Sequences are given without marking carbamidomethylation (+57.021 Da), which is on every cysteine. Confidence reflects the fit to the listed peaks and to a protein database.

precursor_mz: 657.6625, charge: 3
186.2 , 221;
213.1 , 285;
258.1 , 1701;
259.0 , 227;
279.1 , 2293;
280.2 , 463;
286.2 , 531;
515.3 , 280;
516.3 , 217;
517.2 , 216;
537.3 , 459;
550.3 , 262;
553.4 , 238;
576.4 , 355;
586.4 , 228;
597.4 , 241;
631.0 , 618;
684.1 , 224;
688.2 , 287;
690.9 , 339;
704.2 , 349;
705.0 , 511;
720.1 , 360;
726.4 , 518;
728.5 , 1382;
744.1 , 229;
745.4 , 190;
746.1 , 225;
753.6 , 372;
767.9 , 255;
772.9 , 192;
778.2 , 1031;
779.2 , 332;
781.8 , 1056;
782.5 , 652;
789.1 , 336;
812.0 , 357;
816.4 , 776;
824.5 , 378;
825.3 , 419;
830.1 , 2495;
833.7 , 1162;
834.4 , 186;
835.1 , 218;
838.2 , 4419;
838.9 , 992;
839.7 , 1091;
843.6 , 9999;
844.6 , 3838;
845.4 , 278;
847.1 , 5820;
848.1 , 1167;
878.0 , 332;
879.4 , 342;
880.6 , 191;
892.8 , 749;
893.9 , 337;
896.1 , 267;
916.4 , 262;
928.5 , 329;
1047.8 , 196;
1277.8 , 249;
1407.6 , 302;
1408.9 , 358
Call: WVMVPM(ox)MSLHHLTIPY
Estimated confidence: toss-up, 55%
Competing matches: WVMVPMM(ox)SLHHLTIPY (long shot, 35%)
Same sequence; the site is what is uncertain.
Measured neutral mass: 1969.966 Da
Peak identities, assuming the first:
186.2 , 221 "none";
213.1 , 285 "none";
258.1 , 1701 "a2";
259.0 , 227 "none";
279.1 , 2293 "y2";
280.2 , 463 "none";
286.2 , 531 "b2";
515.3 , 280 "none";
516.3 , 217 "none";
517.2 , 216 "none";
537.3 , 459 "b9-18^2";
550.3 , 262 "none";
553.4 , 238 "none";
576.4 , 355 "none";
586.4 , 228 "none";
597.4 , 241 "none";
631.0 , 618 "none";
684.1 , 224 "none";
688.2 , 287 "none";
690.9 , 339 "none";
704.2 , 349 "none";
705.0 , 511 "none";
720.1 , 360 "none";
726.4 , 518 "none";
728.5 , 1382 "y12^2";
744.1 , 229 "none";
745.4 , 190 "none";
746.1 , 225 "none";
753.6 , 372 "none";
767.9 , 255 "none";
772.9 , 192 "none";
778.2 , 1031 "y13^2";
779.2 , 332 "none";
781.8 , 1056 "b13-18^2 or b13-17^2";
782.5 , 652 "none";
789.1 , 336 "none";
812.0 , 357 "none";
816.4 , 776 "none";
824.5 , 378 "none";
825.3 , 419 "none";
830.1 , 2495 "none";
833.7 , 1162 "none";
834.4 , 186 "none";
835.1 , 218 "none";
838.2 , 4419 "b14-18^2";
838.9 , 992 "none";
839.7 , 1091 "none";
843.6 , 9999 "y14^2";
844.6 , 3838 "none";
845.4 , 278 "none";
847.1 , 5820 "b14^2";
848.1 , 1167 "none";
878.0 , 332 "none";
879.4 , 342 "none";
880.6 , 191 "none";
892.8 , 749 "none";
893.9 , 337 "none";
896.1 , 267 "none";
916.4 , 262 "none";
928.5 , 329 "none";
1047.8 , 196 "none";
1277.8 , 249 "none";
1407.6 , 302 "none";
1408.9 , 358 "none"

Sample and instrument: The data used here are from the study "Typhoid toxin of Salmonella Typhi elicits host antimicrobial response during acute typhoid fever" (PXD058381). Taxonomy: Homo sapiens. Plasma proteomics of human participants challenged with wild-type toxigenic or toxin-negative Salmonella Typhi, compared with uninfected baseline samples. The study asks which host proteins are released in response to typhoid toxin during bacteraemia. Sample details: material: blood plasma, immunodepleted of 14 abundant proteins. Digested with trypsin. Peptides were fragmented with CID and the spectra were recorded on LTQ Orbitrap Elite. Fragment tolerance: 0.5 m/z.